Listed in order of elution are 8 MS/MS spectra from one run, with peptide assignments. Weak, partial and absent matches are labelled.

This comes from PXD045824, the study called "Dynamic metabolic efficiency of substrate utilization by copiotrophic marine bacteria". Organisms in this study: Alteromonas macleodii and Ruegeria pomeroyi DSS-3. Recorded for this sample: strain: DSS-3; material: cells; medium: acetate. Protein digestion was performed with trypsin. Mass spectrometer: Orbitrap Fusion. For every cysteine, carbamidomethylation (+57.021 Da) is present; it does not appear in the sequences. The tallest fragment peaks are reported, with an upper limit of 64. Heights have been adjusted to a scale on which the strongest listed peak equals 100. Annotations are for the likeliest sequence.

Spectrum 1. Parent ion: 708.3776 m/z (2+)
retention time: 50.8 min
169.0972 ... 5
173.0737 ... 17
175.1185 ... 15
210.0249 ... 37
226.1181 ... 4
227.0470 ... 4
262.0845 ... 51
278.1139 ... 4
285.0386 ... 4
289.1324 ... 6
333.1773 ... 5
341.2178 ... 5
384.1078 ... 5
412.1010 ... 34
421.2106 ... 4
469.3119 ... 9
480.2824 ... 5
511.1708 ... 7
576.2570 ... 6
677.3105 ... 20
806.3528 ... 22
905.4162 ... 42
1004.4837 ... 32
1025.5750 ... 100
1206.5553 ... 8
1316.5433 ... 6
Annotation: 175.12 [y1] | 1025.58 [y11] | 262.08 [b2] | 226.12 [internal-PGA]
ID: TCKPGAAVSPSALR with an M+1 precursor
Certainty: 60%

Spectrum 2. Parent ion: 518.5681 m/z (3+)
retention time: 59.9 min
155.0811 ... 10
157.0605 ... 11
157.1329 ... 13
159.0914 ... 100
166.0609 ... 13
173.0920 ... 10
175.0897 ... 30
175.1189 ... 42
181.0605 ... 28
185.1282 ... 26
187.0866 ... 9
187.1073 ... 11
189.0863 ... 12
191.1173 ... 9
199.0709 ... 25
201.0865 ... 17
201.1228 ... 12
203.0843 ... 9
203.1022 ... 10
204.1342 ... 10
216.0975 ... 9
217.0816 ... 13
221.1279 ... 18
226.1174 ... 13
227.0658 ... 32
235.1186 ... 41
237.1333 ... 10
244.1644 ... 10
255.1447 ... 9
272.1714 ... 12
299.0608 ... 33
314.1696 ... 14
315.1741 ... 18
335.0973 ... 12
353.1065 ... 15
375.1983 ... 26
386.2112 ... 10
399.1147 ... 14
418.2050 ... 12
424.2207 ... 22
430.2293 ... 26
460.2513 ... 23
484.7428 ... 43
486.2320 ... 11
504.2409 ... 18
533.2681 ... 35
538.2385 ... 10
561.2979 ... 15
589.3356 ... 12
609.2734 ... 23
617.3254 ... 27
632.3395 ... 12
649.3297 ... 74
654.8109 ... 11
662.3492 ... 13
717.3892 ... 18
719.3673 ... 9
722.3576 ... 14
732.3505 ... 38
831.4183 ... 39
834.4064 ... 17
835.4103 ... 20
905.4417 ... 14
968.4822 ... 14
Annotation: 175.12 [y1] | 375.20 [y3] | 504.24 [y4] | 617.33 [y5] | 732.35 [y6] | 831.42 [y7] | 968.48 [y8] | 484.74 [y8(2+)] | 533.27 [y9(2+)] | 654.81 [y12(2+)] | 486.23 [y4-H2O] | 227.07 [b2-H2O] | 399.11 [b4-H2O] | 217.08 [a2] | 314.17 [internal-LEA]
ID: EDGDAPHVDLEAER with an M+1 precursor
Certainty: 99%
PTMs: none | Calculated monoisotopic mass: 1551.6801 Da | Cleavages seen: 9 of 13 | Order not shown by the fragments: E1-D2, G3-A5, A12-E13

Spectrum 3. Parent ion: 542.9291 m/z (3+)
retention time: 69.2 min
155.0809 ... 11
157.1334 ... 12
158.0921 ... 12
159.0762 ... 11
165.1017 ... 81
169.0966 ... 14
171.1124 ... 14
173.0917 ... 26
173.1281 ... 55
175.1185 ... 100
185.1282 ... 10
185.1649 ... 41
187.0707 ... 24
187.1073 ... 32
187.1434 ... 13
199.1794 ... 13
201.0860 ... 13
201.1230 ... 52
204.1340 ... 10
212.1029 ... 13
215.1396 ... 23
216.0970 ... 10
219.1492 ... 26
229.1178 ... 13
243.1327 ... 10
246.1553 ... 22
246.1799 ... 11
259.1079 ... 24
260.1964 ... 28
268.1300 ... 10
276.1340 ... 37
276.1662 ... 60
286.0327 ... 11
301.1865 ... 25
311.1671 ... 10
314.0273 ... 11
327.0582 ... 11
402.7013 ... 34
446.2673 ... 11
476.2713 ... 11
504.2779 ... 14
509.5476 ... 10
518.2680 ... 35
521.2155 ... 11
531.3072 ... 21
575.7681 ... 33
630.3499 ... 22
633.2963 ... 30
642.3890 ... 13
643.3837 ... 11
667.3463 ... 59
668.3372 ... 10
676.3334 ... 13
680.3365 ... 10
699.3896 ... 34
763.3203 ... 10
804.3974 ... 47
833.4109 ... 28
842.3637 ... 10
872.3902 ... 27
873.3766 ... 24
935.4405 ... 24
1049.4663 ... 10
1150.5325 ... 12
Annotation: 175.12 [y1] | 276.17 [y2] | 504.28 [y4] | 667.35 [y5] | 804.40 [y6] | 402.70 [y6(2+)] | 935.44 [y7] | 1150.53 [y9] | 575.77 [y9(2+)] | 276.13 [b2] | 158.09 [y1-NH3] | 259.11 [b2-NH3]
ID: FQTVTNMHYVETR with an M+1 precursor
Certainty: 99%
PTMs: none | Calculated monoisotopic mass: 1624.7668 Da | Cleavages seen: 8 of 12 | Order not shown by the fragments: F1-Q2, T3-V4, T5-N6, V10-E11

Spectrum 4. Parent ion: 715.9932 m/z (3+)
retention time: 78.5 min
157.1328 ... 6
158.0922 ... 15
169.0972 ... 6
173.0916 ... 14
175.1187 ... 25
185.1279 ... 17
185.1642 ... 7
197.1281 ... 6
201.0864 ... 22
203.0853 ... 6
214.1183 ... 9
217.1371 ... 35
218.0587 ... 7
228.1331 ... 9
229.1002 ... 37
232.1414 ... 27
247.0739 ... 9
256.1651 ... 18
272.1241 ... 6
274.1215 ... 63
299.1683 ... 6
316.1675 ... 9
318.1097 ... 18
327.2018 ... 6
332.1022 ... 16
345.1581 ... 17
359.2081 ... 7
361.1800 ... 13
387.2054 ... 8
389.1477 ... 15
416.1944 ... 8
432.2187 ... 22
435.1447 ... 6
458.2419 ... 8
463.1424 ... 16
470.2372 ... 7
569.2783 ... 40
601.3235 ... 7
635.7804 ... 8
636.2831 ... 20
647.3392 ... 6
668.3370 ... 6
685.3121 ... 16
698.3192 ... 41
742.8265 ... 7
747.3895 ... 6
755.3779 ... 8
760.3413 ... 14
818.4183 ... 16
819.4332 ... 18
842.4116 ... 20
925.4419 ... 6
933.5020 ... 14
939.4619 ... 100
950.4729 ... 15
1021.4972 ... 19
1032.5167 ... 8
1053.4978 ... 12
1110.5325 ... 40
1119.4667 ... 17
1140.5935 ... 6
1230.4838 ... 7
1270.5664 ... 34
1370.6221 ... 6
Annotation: 175.12 [y1] | 232.14 [y2] | 361.18 [y3] | 432.22 [y4] | 569.28 [y5] | 668.34 [y6] | 755.38 [y7] | 842.41 [y8] | 939.46 [y9] | 470.24 [y9(2+)] | 1053.50 [y10] | 1110.53 [y11] | 1270.57 [y12] | 635.78 [y12(2+)] | 685.31 [y13(2+)] | 742.83 [y14(2+)] | 274.12 [b3] | 387.21 [b4] | 458.24 [b5] | 158.09 [y1-NH3] | 359.21 [a4] | 157.13 [internal-IA-CO] | 173.09 [internal-AE-CO] | 185.13 [internal-IA] | 201.09 [internal-AE] | 203.09 [internal-AM] | 218.06 [internal-CG] | 247.07 [internal-MD] | 256.17 [internal-IAA] | 272.12 [internal-PSS] | 316.17 [internal-AMI] | 318.11 [internal-AMD] | 332.10 [internal-CGN] | 389.15 [internal-AAMD] | 636.28 [y12(2+) isotope]
ID: AAMIAAMDVCGNPSSVHAEGR with an M+2 precursor
Certainty: 99%
PTMs: only the fixed ones | Calculated monoisotopic mass: 2142.9609 Da | Cleavages seen: 17 of 20 | Order not shown by the fragments: A1-M3, A6-M7

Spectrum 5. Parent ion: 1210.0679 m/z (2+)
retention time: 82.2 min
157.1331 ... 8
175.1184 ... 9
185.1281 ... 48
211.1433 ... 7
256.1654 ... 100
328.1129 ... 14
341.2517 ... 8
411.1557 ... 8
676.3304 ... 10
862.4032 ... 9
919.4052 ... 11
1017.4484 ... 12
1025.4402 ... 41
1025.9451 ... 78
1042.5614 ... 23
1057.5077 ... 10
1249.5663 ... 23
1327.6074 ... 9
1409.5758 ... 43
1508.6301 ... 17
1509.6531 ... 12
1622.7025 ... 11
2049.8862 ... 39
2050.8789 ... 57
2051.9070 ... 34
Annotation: 175.12 [y1] | 676.33 [y6] | 1249.57 [y11] | 1409.58 [y12] | 1508.63 [y13] | 919.41 [y16(2+)] | 2049.89 [y18] | 1025.44 [y18(2+)] | 185.13 [b2] | 256.17 [b3] | 157.13 [a2] | 211.14 [internal-LP] | 328.11 [internal-PDD] | 1025.95 [y18(2+) isotope] | 2050.88 [y18 isotope]
ID: LAALPDDTLVCSGHEYTQSNAR with an M+1 precursor
Certainty: 90%
PTMs: only the fixed ones | Calculated monoisotopic mass: 2417.1281 Da | Cleavages seen: 9 of 21 | Order not shown by the fragments: L1-A2, P5-D6, D7-L9, S12-Y16, T17-A21

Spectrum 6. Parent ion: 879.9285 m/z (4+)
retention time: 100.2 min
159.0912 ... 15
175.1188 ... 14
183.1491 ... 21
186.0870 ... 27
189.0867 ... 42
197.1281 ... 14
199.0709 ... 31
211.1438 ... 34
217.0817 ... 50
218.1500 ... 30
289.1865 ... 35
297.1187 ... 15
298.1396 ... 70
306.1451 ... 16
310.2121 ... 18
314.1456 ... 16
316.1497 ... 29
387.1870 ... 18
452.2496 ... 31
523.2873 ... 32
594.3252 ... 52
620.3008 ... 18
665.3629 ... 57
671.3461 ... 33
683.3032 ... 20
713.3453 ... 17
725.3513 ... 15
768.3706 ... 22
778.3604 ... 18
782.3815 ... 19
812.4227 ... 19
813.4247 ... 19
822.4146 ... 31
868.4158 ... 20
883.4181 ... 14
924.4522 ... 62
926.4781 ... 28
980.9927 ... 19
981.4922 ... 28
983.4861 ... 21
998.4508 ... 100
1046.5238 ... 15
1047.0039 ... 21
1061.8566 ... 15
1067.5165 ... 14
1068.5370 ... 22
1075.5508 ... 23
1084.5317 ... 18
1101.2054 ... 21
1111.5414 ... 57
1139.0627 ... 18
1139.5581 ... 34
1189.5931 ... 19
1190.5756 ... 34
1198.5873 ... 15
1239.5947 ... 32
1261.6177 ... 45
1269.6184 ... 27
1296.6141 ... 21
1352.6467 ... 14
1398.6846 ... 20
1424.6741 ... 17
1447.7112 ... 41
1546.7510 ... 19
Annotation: 218.15 [y2] | 289.19 [y3] | 452.25 [y4] | 523.29 [y5] | 594.33 [y6] | 665.36 [y7] | 812.42 [y8] | 926.48 [y9] | 983.49 [y10] | 1084.53 [y11] | 1198.59 [y12] | 1269.62 [y13] | 768.37 [y15(2+)] | 924.45 [y18(2+)] | 980.99 [y19(2+)] | 1046.52 [y20(2+)] | 1139.06 [y22(2+)] | 1067.52 [y30(3+)] | 217.08 [b2] | 316.15 [b3] | 387.19 [b4] | 671.35 [b6] | 883.42 [b8] | 998.45 [b9] | 1111.54 [b10] | 1239.59 [b11] | 620.30 [b11(2+)] | 1296.61 [b12] | 1424.67 [b13] | 778.36 [b14(2+)] | 1352.65 [b25(2+)] | 199.07 [b2-H2O] | 298.14 [b3-H2O] | 189.09 [a2] | 186.09 [internal-QG] | 306.15 [internal-AAY] | 314.15 [internal-QGQ] | 813.42 [y8 isotope] | 981.49 [y19(2+) isotope] | 1139.56 [y22(2+) isotope]
ID: DTVAQRPDDIQGQMLLAQHEANTGNFAAAYAAK with an M+1 precursor
Certainty: 99%
PTMs: none | Calculated monoisotopic mass: 3514.6899 Da | Cleavages seen: 25 of 32 | Order not shown by the fragments: D1-T2, Q5-R6, P7-D8, L16-Q18, H19-E20, A32-K33

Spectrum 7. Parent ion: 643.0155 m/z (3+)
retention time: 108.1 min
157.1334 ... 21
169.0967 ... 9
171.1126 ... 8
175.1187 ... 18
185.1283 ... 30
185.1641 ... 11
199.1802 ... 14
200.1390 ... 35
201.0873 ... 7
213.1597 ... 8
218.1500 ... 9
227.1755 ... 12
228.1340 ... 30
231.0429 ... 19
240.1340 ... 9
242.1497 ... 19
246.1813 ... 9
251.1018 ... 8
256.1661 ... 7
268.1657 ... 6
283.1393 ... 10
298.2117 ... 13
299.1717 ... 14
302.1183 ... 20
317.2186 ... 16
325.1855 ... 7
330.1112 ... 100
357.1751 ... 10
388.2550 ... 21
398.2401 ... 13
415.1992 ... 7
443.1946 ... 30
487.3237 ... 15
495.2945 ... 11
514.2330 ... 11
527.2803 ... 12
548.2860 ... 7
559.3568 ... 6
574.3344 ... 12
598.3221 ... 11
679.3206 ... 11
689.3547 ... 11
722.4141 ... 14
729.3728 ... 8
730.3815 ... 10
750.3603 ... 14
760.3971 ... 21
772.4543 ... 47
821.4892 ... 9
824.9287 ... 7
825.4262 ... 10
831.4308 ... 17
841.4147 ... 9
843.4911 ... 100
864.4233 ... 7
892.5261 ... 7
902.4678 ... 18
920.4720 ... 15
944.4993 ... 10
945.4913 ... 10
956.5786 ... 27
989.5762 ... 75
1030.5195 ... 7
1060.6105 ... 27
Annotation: 175.12 [y1] | 574.33 [y5] | 689.35 [y6] | 760.40 [y7] | 831.43 [y8] | 902.47 [y9] | 1030.52 [y10] | 185.13 [b2] | 298.21 [b3] | 157.13 [a2]
ID: ALILAGDELQAAADQSALR with an M+1 precursor
Certainty: 90%
PTMs: none | Calculated monoisotopic mass: 1925.0218 Da | Cleavages seen: 9 of 18 | Order not shown by the fragments: A1-L2, L4-L9, Q15-L18

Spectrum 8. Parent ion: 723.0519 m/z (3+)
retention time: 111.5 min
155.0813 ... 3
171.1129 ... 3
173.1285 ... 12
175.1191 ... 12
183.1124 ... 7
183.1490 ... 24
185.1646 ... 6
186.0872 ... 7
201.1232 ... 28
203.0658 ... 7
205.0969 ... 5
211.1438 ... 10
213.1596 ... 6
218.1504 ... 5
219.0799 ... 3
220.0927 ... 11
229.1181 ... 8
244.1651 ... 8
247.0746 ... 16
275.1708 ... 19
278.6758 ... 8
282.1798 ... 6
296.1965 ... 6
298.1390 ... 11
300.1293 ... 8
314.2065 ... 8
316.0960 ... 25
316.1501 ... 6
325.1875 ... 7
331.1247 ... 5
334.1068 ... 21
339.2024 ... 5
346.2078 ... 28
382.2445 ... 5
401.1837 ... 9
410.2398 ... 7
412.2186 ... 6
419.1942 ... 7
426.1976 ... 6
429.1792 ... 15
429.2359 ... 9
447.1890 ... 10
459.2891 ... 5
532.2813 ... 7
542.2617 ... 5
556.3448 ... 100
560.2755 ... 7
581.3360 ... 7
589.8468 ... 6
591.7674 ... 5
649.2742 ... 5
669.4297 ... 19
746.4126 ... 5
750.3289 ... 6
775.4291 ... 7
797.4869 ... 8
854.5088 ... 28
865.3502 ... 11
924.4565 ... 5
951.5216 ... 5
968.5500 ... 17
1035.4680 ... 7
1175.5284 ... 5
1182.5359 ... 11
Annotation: 218.15 [y2] | 275.17 [y3] | 346.21 [y4] | 459.29 [y5] | 556.34 [y6] | 278.68 [y6(2+)] | 669.43 [y7] | 797.49 [y8] | 854.51 [y9] | 968.55 [y10] | 589.85 [y12(2+)] | 247.07 [b2] | 334.11 [b3] | 447.19 [b4] | 560.28 [b5] | 201.12 [y2-NH3] | 951.52 [y10-NH3] | 581.34 [y12-NH3(2+)] | 316.10 [b3-H2O] | 429.18 [b4-H2O] | 542.26 [b5-H2O] | 219.08 [a2] | 419.19 [a4] | 532.28 [a5] | 155.08 [internal-GP] | 183.15 [internal-PL-CO] | 185.16 [internal-LV-CO] | 186.09 [internal-GQ] | 203.07 [internal-DS] | 211.14 [internal-PL] | 213.16 [internal-LV] | 282.18 [internal-PIA] | 296.20 [internal-SIL-H2O] | 298.14 [internal-DSI-H2O] | 300.13 [internal-NGQ] | 314.21 [internal-SIL] | 316.15 [internal-DSI] | 325.19 [internal-PLN] | 331.12 [internal-TGN(+0.98)G] | 339.20 [internal-QIP] | 410.24 [internal-PIAGA] | 429.24 [internal-DSIL]
ID: MDSILVTGN(+0.98)GPLNGQIPIAGAK
Certainty: 90%
PTMs: deamidation on N9 | Calculated monoisotopic mass: 2166.1355 Da | Cleavages seen: 14 of 21 | Order not shown by the fragments: M1-D2, V6-G10, P11-L12, A21-K22